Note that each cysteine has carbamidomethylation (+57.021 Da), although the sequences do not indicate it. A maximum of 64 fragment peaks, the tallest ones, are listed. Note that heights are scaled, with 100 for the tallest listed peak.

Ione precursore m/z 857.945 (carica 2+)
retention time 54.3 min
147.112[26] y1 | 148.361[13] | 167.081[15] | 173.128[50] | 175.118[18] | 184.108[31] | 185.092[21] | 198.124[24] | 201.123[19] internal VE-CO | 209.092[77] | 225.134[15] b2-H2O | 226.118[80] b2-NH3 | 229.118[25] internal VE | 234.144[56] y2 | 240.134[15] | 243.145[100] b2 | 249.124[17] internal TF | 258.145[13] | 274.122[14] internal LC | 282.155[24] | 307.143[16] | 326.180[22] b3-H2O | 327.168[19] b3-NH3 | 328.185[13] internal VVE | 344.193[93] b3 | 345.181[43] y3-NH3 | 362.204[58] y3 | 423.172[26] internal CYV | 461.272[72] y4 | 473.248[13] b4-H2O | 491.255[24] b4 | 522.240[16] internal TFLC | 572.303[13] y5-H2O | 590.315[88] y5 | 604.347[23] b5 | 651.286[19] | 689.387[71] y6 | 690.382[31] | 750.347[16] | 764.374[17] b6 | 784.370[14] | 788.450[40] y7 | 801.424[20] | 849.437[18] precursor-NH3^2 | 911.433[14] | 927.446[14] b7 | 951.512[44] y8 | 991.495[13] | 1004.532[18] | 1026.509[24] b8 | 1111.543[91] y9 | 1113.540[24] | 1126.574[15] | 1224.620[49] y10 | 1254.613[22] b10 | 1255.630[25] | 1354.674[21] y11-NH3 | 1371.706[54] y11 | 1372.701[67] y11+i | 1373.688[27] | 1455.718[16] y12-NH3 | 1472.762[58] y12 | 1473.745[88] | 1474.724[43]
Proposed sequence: NKTFLCYVVEVQSK, 99%
Modifications: only the fixed ones | Explained intensity: 68% | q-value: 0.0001 | Protein's organism: Mus musculus | Neutral mass: 1713.875 Da

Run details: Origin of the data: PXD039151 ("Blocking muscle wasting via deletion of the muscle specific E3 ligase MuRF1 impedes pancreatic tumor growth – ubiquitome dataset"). The sample was prepared from Mus musculus. The peptides come from proteins digested with trypsin. How were the spectra acquired? On Orbitrap Fusion Lumos, using HCD.